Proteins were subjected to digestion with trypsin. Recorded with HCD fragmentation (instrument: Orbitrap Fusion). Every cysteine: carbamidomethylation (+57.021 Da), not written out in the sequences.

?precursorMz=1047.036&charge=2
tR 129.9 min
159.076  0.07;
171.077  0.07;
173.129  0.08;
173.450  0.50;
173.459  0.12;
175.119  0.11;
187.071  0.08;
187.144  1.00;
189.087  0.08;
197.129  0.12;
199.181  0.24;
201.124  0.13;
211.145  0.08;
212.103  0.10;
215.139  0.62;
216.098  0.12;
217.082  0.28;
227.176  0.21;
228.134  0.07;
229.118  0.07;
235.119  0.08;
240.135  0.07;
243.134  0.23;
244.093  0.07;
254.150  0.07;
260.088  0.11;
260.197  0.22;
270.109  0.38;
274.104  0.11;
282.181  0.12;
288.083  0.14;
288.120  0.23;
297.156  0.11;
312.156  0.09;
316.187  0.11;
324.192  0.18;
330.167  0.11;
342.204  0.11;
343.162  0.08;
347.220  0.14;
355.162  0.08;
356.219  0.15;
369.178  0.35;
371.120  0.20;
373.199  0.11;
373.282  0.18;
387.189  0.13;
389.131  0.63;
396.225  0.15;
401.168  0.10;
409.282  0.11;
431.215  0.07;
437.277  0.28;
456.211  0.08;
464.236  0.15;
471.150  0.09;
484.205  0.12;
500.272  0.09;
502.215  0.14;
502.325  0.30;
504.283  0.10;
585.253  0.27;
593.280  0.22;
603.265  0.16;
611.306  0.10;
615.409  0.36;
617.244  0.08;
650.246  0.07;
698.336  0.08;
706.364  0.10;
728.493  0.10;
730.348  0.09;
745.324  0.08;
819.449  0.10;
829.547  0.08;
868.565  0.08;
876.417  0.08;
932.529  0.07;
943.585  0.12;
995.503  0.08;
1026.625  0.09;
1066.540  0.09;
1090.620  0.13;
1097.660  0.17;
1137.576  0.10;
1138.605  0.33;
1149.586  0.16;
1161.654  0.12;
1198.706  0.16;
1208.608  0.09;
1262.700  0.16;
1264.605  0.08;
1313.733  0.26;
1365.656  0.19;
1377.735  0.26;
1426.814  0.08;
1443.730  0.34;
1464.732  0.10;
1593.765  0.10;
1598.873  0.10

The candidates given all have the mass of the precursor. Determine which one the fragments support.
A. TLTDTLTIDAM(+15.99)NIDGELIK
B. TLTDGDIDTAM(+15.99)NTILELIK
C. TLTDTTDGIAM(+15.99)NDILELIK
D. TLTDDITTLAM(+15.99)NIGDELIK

B, peptide TLTDGDIDTAM(+15.99)NTILELIK.

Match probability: 99%
Peak labels:
187.14	a2
389.13	internal TDGD
215.14	b2
270.11	internal DTA-H2O
615.41	y5
502.33	y4
585.25	b6-H2O
1313.73	y12-CH4SO
1377.74	y12
288.12	internal DTA
260.20	y2
373.28	y3
1097.66	y10-CH4SO
1198.71	y11-CH4SO
603.27	b6
1262.70	y11
356.22	internal ILE
288.08	internal DGD
387.19	internal LTDG
1090.62	y9
943.59	y8
1161.65	y10
197.13	b2-H2O
330.17	internal LTD
316.19	b3
274.10	internal TDG
728.49	y6
401.17	internal DGDI
1598.87	y15-CH4SO
1026.63	y9-CH4SO
312.16	internal LTD-H2O
1426.81	y13-CH4SO
829.55	y7
698.34	b7-H2O
431.22	b4